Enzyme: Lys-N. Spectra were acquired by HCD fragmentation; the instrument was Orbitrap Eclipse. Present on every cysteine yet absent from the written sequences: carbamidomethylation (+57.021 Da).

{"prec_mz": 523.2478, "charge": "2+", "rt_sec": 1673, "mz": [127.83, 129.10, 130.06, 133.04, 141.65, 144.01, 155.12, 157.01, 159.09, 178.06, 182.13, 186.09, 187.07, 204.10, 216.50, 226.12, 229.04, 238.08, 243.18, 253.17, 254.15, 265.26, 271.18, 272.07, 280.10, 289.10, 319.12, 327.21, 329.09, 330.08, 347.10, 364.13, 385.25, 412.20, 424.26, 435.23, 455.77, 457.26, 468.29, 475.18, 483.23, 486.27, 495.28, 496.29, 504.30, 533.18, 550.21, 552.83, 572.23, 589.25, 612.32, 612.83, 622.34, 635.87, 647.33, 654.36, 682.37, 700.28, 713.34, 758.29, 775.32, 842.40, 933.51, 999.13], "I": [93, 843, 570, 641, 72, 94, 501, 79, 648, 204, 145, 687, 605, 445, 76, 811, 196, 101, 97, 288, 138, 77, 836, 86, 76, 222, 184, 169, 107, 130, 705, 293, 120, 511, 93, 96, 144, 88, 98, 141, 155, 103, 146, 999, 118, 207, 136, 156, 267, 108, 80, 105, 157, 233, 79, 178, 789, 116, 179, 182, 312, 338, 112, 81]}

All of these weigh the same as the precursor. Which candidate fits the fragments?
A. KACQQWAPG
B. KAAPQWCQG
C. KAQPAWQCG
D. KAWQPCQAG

B, peptide KAAPQWCQG.

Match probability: 99%
Identified fragments: 204.10 = y2, 364.13 = y3, 550.21 = y4, 775.32 = y6, 271.18 = b3, 496.29 = b5, 682.37 = b6, 842.40 = b7, 186.09 = y2-H2O, 187.07 = y2-NH3, 347.10 = y3-NH3, 533.18 = y4-NH3, 758.29 = y6-NH3, 182.13 = b2-H2O, 253.17 = b3-H2O, 254.15 = b3-NH3, 243.18 = a3, 468.29 = a5, 226.12 = int PQ, 289.10 = int CQ, 412.20 = int PQW, 475.18 = int QWC, 483.23 = int APQW, 572.23 = int PQWC, 700.28 = int PQWCQ, 133.04 = imm C(cam), 159.09 = imm W